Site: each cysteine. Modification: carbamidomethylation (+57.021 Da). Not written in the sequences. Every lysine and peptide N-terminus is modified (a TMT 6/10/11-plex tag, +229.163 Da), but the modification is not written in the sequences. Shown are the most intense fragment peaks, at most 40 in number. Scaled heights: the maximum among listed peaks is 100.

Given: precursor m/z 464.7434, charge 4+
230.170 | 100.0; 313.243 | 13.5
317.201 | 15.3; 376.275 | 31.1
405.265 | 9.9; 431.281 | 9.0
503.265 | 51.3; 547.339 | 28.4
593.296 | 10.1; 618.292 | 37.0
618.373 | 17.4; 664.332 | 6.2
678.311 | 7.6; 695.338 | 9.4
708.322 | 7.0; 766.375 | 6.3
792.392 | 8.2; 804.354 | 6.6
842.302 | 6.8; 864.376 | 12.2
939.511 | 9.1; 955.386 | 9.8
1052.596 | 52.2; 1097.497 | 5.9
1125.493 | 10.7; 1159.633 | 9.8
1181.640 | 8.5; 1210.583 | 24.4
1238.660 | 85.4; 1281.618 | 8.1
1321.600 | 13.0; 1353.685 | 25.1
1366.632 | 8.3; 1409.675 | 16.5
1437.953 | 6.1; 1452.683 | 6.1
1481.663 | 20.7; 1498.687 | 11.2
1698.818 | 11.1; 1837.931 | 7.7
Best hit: SADDGELVAIAGNK and a calcium ion in place of two protons (+37.947 Da), position not fixed by the fragments, fairly high
Species: Nematostella vectensis | Precursor neutral mass: 1854.944 Da
Explained peaks:
230.170: tag ion
317.201: b1
376.275: y1
503.265: b3
547.339: y3
618.292: b4
618.373: y4
842.302: b6
955.386: b7
1097.497: a9
1125.493: b9
1181.640: y9
1238.660: y10
1353.685: y11
1366.632: b12

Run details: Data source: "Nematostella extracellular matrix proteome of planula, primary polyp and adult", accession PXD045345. Organism of origin: Nematostella vectensis. Recorded for this sample: material: decellularized mesoglea (extracellular matrix). Cleaved with trypsin. Instrument = Q Exactive.